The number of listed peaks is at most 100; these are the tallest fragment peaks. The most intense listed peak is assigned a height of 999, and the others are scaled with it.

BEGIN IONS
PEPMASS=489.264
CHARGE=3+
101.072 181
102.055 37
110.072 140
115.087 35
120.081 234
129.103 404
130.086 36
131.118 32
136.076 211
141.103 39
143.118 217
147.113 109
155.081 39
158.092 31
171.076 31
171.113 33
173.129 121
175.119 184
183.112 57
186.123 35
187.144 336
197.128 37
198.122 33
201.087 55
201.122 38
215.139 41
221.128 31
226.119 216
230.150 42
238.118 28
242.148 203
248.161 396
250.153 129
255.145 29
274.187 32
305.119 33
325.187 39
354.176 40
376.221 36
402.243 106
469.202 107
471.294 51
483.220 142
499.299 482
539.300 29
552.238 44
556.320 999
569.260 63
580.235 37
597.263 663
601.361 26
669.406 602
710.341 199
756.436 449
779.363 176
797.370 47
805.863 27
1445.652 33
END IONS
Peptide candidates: {"[Carbamidomethyl]-APQENISLGPQVR": "75%", "anything else": "25%"}
Peak assignments:
m/z 101.07: a1
m/z 102.06: imm(E)
m/z 143.12: internal-LG-CO
m/z 155.08: internal-GP
m/z 158.09: y1-NH3
m/z 171.11: internal-LG
m/z 173.13: internal-IS-CO
m/z 175.12: y1
m/z 183.11: internal-IS-H2O
m/z 198.12: a2
m/z 201.12: internal-IS
m/z 226.12: b2
m/z 250.15: y4 2+
m/z 274.19: y2
m/z 325.19: internal-PQV
m/z 354.18: b3
m/z 402.24: y3
m/z 469.20: internal-PQEN
m/z 483.22: b4
m/z 499.30: y4
m/z 556.32: y5
m/z 580.24: b5-NH3
m/z 597.26: b5
m/z 669.41: y6
m/z 710.34: b6
m/z 756.44: y7
m/z 779.36: b7-H2O

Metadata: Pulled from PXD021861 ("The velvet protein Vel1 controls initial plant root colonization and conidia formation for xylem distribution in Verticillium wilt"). Organism: Verticillium dahliae JR2. Conditions of this sample: strain: JR2; material: mycelium; medium: potato dextrose medium; time: 72 h growth; extract: GFP-Trap affinity pull-down. Protease: trypsin. Measured on Q Exactive HF. Peaks come from MaxQuant's processed lists, in which most multiply charged fragments are given as 1+.